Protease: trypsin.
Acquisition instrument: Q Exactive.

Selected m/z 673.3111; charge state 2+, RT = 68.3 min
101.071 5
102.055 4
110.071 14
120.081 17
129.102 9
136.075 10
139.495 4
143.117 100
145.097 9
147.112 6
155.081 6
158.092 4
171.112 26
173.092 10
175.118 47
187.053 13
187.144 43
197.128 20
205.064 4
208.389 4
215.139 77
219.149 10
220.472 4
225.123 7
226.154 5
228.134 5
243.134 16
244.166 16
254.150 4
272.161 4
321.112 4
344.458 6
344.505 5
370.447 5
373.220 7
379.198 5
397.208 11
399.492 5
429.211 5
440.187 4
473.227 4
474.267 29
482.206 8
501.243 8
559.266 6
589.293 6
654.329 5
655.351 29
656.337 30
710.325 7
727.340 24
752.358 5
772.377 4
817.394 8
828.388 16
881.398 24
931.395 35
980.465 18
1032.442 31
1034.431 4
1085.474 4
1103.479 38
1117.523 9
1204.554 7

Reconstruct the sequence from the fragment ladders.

The neutral mass is 1344.608 Da for the 2+ precursor at m/z 673.3111.

y ions: C-terminus first, starting mass water plus a proton (19.018):
y1 175.118: +156.100 = R
y3 501.243: +326.125 = perhaps Y + Y
y5 727.340: +226.097 = a gap that may be E + P (this step gives no order)
y6 828.388: +101.048 = T
y7 931.395: +103.007 = C
y8 1032.442: +101.047 = T
y9 1103.479: +71.037 = A
Whole peptide (MH+) minus the last y ion: 242.14 = a gap that may be E + L/I, or K + N (this step gives no order)

Combined: <242.14>ATCT<226.097><326.125>R. These steps give only the mass of each gap.

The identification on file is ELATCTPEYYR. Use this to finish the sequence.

- EL: calculated 242.127, observed 242.14
- PE: calculated 226.095, observed 226.097
- YY: calculated 326.127, observed 326.125
The peptide's calculated mass is 1344.602 Da.

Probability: 0.99
Annotation: 175.118 = y1 +R; 501.243 = y3 +YY; 727.340 = y5 +PE; 828.388 = y6 +T; 931.395 = y7 +C; 1032.442 = y8 +T; 1103.479 = y9 +A; 243.134 = b2 +EL; 158.092 = y1-NH3; 1085.474 = y9-H2O; 225.123 = b2-H2O; 397.208 = b4-H2O; 102.055 = a1; 215.139 = a2; 136.075 = imm Y